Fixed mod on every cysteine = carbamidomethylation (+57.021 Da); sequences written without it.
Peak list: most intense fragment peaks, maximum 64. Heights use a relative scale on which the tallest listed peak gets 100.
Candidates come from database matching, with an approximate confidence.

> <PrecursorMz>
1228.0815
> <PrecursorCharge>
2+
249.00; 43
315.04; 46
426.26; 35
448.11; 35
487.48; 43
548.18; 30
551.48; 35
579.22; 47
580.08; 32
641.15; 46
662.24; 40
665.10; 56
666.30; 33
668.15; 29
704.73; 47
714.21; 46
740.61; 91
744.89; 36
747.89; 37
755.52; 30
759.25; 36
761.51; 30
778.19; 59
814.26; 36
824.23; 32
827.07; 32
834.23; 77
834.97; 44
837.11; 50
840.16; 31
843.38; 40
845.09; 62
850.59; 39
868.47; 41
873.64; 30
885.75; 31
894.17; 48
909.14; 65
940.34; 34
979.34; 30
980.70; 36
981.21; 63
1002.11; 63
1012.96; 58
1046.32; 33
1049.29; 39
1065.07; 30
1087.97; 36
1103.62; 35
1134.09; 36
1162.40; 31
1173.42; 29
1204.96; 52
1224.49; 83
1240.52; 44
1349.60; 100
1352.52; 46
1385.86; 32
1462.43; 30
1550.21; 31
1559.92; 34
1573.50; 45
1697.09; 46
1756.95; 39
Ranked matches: {"TQEQLNNTIGSLNTSGAM(ox)AAFDR": "55%"}
Explained peaks: 579.22 is y(5); 714.21 is b(6); 1049.29 is y(20)^2

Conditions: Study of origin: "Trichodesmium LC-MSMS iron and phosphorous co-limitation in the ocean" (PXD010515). The origin of the sample is Trichodesmium erythraeum IMS101. Trichodesmium erythraeum IMS101 was grown under replete, iron-limited, phosphorus-limited and Fe/P co-limited conditions. Cell lines had been selected under 380 or 750 ppm CO2 for about 7 years. The study compares label-free proteomes across nutrient and CO2 treatments with three biological replicates each. The sample: strain: IMS101. The protease used was trypsin. The experiment used Orbitrap Fusion as its mass spectrometer. Expect fragment mass errors of up to 0.5 m/z.